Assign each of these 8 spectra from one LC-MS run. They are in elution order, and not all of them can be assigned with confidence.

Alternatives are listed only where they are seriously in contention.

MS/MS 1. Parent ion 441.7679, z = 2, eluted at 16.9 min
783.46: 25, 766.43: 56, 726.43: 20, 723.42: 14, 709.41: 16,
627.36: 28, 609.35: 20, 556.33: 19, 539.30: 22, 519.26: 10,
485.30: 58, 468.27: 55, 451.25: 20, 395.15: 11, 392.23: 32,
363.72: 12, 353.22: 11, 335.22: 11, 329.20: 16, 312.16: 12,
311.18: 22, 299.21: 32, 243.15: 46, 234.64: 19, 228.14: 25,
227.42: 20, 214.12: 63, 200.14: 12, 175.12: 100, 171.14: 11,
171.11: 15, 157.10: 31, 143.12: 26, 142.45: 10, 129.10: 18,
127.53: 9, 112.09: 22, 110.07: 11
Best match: no confident match

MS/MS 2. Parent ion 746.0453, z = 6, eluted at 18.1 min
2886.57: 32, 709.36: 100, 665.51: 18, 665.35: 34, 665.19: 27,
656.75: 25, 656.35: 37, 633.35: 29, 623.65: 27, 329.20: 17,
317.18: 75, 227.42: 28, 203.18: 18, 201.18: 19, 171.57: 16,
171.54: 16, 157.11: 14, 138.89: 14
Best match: unknown

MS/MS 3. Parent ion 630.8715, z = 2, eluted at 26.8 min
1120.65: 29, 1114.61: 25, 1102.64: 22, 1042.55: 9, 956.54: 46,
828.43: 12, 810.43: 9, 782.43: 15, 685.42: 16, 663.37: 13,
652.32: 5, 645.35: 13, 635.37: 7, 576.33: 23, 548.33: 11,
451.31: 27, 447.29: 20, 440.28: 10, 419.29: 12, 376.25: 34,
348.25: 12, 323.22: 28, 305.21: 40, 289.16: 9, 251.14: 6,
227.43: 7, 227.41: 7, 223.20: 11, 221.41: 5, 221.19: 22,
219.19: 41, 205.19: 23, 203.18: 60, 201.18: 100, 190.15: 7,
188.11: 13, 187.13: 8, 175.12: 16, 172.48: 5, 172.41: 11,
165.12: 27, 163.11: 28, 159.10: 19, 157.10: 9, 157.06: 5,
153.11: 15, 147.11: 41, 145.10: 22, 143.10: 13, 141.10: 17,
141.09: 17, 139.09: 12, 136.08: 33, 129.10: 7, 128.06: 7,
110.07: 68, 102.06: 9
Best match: no reliable match

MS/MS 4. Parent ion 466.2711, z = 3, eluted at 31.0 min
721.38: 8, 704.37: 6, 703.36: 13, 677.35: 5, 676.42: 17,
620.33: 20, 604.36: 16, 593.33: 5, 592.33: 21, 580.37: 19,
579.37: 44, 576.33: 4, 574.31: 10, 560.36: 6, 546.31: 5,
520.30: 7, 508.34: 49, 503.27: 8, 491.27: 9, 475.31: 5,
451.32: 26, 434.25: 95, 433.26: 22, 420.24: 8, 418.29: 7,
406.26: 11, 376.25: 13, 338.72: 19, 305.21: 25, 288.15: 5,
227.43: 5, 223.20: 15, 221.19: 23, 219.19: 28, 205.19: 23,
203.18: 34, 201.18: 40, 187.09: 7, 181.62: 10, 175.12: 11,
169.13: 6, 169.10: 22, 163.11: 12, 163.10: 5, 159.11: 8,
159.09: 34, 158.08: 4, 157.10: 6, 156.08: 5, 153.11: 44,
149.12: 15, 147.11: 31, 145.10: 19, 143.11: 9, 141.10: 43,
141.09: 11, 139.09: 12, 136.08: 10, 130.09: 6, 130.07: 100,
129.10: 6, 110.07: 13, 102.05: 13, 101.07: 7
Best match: (+304.21)-EWTPAGK(+304.21)
Match probability: 90%
Other candidates: none found
Peaks accounted for:
m/z 102.05: immonium E
m/z 159.09: immonium W
m/z 305.21: whole tag
m/z 338.72: y4++
m/z 406.26: a1+
m/z 434.25: b1+
m/z 451.32: y1+
m/z 508.34: y2+
m/z 579.37: y3+
m/z 592.33: a2+
m/z 620.33: b2+
m/z 676.42: y4+
m/z 703.36: b3-H2O+
m/z 721.38: b3+

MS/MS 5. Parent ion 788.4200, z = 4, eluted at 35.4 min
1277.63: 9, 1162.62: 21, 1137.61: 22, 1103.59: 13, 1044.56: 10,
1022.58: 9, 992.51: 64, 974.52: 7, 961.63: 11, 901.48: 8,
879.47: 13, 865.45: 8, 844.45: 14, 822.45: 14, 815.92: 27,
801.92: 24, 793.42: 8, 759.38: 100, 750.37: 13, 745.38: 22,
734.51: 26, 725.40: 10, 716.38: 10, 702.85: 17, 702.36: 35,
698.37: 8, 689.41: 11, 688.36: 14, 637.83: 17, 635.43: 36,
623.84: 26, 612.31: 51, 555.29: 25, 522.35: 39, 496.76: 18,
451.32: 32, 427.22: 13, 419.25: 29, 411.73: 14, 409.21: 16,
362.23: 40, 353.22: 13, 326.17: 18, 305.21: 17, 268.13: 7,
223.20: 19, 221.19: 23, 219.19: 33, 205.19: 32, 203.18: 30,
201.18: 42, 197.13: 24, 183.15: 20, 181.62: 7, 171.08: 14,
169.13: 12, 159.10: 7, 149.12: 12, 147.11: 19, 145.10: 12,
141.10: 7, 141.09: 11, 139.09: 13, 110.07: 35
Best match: unassigned

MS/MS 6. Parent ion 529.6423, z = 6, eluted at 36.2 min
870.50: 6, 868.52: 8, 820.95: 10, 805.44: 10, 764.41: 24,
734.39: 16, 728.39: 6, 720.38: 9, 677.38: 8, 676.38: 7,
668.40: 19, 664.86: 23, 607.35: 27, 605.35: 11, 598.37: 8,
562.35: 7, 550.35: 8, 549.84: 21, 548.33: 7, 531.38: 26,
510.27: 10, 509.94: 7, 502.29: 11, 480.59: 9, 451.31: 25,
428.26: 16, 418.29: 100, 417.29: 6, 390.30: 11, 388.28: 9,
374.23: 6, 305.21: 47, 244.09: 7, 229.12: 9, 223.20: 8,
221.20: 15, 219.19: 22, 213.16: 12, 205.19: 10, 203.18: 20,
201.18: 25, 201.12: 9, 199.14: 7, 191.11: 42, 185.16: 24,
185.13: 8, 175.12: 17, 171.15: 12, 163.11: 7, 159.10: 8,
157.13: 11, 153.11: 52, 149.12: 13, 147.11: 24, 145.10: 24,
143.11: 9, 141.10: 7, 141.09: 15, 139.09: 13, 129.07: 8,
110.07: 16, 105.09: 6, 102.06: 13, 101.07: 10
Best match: (+304.21)-IIAGDK(+304.21)EVVIAQNDK(+304.21)HTGPVR
Match probability: 70%
Other candidates: none of these (prob. 30%)
Peaks accounted for:
m/z 101.07: immonium Q
m/z 102.06: immonium E
m/z 110.07: immonium H
m/z 175.12: y1+
m/z 244.09: internal-AGD
m/z 390.30: a1+
m/z 418.29: b1+
m/z 428.26: y4+
m/z 531.38: b2+
m/z 549.84: y7++
m/z 605.35: internal-GDK(+304.21)
m/z 607.35: y8++
m/z 668.40: b7++
m/z 677.38: internal-DK(+304.21)E
m/z 728.39: y10++
m/z 734.39: internal-GDK(+304.21)E

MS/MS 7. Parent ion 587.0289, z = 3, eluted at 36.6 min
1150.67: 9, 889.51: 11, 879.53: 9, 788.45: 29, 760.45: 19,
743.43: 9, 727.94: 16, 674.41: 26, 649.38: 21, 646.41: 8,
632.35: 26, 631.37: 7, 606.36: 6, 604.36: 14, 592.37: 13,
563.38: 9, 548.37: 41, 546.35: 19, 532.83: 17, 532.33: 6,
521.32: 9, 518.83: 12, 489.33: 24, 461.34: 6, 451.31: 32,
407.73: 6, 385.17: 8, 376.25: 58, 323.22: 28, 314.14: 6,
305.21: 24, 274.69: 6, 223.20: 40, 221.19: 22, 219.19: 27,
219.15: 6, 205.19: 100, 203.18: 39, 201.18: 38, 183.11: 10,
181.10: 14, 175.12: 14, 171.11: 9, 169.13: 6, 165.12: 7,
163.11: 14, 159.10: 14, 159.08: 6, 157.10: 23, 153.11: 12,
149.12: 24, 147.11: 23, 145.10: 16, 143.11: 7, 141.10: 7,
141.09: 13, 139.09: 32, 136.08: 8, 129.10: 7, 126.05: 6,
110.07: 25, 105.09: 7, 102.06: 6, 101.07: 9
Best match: no confident match

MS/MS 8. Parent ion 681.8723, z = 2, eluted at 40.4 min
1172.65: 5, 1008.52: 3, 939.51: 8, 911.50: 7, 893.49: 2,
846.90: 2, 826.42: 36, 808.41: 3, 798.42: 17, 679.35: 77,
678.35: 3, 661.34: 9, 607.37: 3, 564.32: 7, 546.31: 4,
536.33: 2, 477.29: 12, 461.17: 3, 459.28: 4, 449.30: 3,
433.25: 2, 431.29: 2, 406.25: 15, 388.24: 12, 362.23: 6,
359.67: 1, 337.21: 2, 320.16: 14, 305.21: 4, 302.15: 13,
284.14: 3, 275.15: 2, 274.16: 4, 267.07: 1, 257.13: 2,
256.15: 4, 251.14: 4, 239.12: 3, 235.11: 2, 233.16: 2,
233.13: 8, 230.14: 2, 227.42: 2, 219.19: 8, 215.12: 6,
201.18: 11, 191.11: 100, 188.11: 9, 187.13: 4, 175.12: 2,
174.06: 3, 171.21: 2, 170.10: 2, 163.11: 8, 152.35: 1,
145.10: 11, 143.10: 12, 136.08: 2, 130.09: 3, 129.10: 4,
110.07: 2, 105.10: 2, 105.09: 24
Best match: unknown

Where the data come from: Sample source (organism): Capra hircus. Experimental condition: strain: Anhui white goat; material: ovary; itraq mix: prepubertal and pubertal ovaries. Protease for the digest: trypsin. MS used: Q Exactive HF.